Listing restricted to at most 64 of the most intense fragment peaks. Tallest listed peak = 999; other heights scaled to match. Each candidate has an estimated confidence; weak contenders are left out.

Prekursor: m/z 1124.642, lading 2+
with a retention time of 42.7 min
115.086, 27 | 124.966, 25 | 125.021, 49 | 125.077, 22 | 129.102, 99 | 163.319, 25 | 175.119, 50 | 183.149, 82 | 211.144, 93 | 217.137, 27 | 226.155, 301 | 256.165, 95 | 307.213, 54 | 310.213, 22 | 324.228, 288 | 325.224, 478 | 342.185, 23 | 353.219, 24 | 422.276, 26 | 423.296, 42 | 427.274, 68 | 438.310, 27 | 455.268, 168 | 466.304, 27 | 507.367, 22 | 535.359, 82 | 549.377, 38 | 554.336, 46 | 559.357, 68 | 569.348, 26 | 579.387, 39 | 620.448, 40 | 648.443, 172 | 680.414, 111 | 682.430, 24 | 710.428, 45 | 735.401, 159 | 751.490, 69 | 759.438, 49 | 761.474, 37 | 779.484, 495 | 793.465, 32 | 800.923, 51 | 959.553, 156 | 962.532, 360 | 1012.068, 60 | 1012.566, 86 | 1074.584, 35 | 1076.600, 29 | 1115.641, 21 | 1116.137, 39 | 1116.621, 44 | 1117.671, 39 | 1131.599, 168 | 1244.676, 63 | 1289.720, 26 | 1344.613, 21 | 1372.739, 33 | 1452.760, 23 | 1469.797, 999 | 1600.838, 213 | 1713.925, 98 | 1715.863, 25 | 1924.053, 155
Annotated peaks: 175.12 y1 +R | 559.36 y5 | 759.44 y7 +AE | 959.55 y9 +SI | 1074.58 y10 +D | 1131.60 y11 +G | 1244.68 y12 +L | 1372.74 y13 +Q | 1469.80 y14 +P | 735.40 y14 2+ | 1600.84 y15 +M | 800.92 y15 2+ | 1713.93 y16 +L | 1924.05 y18 +PI | 962.53 y18 2+ | 1012.07 y19 2+ +V | 226.16 b2 +PK | 325.22 b3 +V | 422.28 b4 +P | 535.36 b5 +I | 648.44 b6 +L | 779.48 b7 +M | 1117.67 b10 +PQL | 1289.72 b12 +GD | 1452.76 y14-NH3 | 307.21 b3-H2O | 761.47 b7-H2O | 507.37 a5 | 620.45 a6 | 751.49 a7 | 1115.64 p-H2O 2+ | 183.15 internal PI-CO | 211.14 internal PI | 310.21 internal VPI | 324.23 internal PIL | 342.19 internal LMP | 423.30 internal VPIL | 438.31 internal KVPI | 455.27 internal PILM | 1012.57 y19 2+ isotope | 1116.14 p-H2O 2+ isotope
Hits:
1) PKVPILMPQLGDSIAEATVLR (high, 99%)
Mods: none
Molecular formula: C101H174N26O29S
Cleavages seen: 14 of 20
Stretches of unproven order: P1-K2, S13-I14, A15-E16, A17-L20

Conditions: The biological source of the sample is Akkermansia muciniphila ATCC BAA-835. The sample: strain: MucT (ATCC BAA-835); material: cells; medium: basal medium; treatment: vehicle control; time: 21 h. Cleaved with trypsin. The mass spectrometer used was Orbitrap Exploris 480, with HCD as the fragmentation method.